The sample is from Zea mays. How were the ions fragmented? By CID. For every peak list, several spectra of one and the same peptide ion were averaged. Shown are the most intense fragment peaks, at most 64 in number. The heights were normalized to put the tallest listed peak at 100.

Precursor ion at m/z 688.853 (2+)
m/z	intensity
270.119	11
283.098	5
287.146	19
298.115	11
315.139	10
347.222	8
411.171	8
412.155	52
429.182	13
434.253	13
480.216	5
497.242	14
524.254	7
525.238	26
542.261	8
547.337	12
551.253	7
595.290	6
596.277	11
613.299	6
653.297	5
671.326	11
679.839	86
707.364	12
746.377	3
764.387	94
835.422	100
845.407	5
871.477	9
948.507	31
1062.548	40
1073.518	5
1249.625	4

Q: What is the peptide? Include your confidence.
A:
  QWNLAGC[Carbamidomethyl]LSSLK, secure, 99%

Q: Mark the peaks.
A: 835.422 = y8; 764.387 = y7; 679.839 = p-H2O^2; 412.155 = b3-NH3; 1062.548 = y10; 948.507 = y9; 525.238 = b4-NH3; 287.146 = a2; 434.253 = y4; 429.182 = b3; 547.337 = y5; 707.364 = y6; 596.277 = b5-NH3; 298.115 = b2-NH3; 315.139 = b2; 542.261 = b4; 347.222 = y3; 411.171 = b3-H2O; 524.254 = b4-H2O; 595.290 = b5-H2O; 613.299 = b5; 653.297 = b6-NH3; 746.377 = y7-H2O